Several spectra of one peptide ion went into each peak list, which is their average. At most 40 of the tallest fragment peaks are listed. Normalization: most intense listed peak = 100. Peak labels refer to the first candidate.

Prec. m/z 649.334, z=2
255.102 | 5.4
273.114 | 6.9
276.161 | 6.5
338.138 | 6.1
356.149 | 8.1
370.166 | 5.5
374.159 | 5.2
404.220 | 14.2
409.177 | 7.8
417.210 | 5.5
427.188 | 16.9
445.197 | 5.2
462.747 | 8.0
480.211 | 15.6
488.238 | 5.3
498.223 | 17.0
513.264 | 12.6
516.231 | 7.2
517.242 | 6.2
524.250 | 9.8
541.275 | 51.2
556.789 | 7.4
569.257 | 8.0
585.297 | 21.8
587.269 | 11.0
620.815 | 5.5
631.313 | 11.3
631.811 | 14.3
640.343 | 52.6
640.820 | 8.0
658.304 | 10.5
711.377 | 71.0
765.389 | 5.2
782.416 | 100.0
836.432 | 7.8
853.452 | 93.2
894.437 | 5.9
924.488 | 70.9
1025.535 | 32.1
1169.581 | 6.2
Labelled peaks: [(276.161, "y2"), (404.220, "y3"), (541.275, "y4"), (640.343, "y5"), (711.377, "y6"), (782.416, "y7"), (853.452, "y8"), (924.488, "y9"), (462.747, "y9++"), (1025.535, "y10"), (513.264, "y10++"), (556.789, "y11++"), (1169.581, "y12"), (585.297, "y12++"), (620.815, "y13++"), (273.114, "b4"), (374.159, "b5"), (445.197, "b6"), (516.231, "b7"), (587.269, "b8"), (658.304, "b9"), (894.437, "b11"), (524.250, "y4-NH3"), (765.389, "y7-NH3"), (836.432, "y8-NH3"), (255.102, "b4-H2O"), (356.149, "b5-H2O"), (427.188, "b6-H2O"), (498.223, "b7-H2O"), (569.257, "b8-H2O"), (488.238, "a7"), (640.820, "parent-NH3++")]
ID: GAGSTAAAAVHQTR, 99%
PTMs: none; Theoretical neutral mass: 1296.6535 Da; Matched intensity: 91%; Order not fixed by the main ion series: T13-R14

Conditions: The biological material was derived from Zea mays. Dissociation method: CID.